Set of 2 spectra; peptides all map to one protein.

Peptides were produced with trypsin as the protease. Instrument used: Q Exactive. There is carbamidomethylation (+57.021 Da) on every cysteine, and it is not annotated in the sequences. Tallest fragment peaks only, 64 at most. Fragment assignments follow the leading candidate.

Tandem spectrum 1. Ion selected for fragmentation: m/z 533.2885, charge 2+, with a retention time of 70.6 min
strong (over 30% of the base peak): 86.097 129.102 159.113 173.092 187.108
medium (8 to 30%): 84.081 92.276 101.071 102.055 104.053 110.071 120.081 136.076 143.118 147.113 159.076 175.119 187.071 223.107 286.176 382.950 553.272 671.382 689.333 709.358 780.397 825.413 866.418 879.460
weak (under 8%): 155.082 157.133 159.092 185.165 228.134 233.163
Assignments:
136.076 → imm(Y)
159.113 → a2
175.119 → y1
187.108 → b2
228.134 → int VAG
286.176 → b3
553.272 → y5
709.358 → y7
780.397 → y8
879.460 → y9
Potential peptides:
  SVVAGVGAYSR 99%

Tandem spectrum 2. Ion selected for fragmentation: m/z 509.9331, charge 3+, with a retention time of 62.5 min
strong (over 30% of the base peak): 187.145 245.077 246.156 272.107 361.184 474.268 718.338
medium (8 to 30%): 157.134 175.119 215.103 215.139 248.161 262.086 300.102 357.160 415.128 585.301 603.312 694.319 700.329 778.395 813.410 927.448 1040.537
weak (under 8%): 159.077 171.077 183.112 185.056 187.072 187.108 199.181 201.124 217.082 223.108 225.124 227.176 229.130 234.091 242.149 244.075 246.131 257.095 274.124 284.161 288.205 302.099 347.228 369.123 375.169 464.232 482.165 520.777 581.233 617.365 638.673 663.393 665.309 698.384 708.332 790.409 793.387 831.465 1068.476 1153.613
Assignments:
215.139 → y4-NH3++
246.131 → a2
248.161 → y2
274.124 → b2
347.228 → y3
357.160 → b3-H2O
375.169 → b3
464.232 → y8++
520.777 → y9++
698.384 → y6
813.410 → y7
927.448 → y8
1040.537 → y9
1153.613 → y10
Potential peptides:
  LCTLLNDHDVVTK 99%

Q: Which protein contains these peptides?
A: Acyl-coenzyme A dehydrogenase (THAPS_269316, B5YP04, Thalassiosira pseudonana).

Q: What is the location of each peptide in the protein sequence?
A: LCTLLNDHDVVTK (115-127), SVVAGVGAYSR (366-376).

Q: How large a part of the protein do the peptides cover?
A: 24 of its 806 residues (3%).